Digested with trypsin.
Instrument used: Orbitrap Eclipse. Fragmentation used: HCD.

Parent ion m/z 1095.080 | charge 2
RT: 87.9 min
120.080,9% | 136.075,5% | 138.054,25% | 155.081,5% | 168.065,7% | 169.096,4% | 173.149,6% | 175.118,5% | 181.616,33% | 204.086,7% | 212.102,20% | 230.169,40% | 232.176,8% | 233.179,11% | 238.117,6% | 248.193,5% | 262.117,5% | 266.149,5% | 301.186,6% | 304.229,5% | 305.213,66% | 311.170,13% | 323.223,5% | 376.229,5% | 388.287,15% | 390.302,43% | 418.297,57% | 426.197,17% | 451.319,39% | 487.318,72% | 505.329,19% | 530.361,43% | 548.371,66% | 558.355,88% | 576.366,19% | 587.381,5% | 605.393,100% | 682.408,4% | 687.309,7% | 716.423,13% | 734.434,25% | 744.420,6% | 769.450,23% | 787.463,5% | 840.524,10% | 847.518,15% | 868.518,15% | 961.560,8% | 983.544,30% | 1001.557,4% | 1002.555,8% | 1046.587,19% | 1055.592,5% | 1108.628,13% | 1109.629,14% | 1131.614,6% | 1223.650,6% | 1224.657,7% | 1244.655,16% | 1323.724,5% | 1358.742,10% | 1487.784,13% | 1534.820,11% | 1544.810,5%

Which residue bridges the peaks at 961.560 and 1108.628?
They sit 147.068 apart, and that matches phenylalanine (F) (residue mass 147.068).

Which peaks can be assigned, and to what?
{"y1": 451.319, "y2": 548.371, "y3": 605.393, "y4": 734.434, "y5": 847.518, "y6": 961.560, "y7": 1108.628, "y8": 1223.650, "b1": 418.297, "y2-H2O": 530.361, "y3-H2O": 587.381, "y4-H2O": 716.423, "b2-H3PO4": 487.318, "b3-H3PO4": 558.355, "b5-H3PO4": 769.450, "b6-H3PO4": 868.518, "b7-H3PO4": 983.544, "b9-H3PO4": 1244.655, "a1": 390.302, "GP internal": 155.081, "AP internal": 169.096, "PN internal": 212.102, "FN internal": 262.117, "PNV internal": 311.170, "PNVD internal": 426.197, "PNVDFN internal": 687.309, "immonium F": 120.080, "whole tag": 305.213, "y7 M+1": 1109.629, "y8 M+1": 1224.657}

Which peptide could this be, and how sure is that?
  [TMTpro]-IS[Phospho]APNVDFNLEGPK[TMTpro] | 0.99

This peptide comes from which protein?
Neuroblast differentiation-associated protein AHNAK (AHNAK, Q09666), residues 5447 to 5460.

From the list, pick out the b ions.
b1.

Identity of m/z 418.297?
The signal at m/z 418.297 is annotated b1: the first residue (I), charge 1+.

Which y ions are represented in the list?
y1, y2, y3, y4, y5, y6, y7 and y8.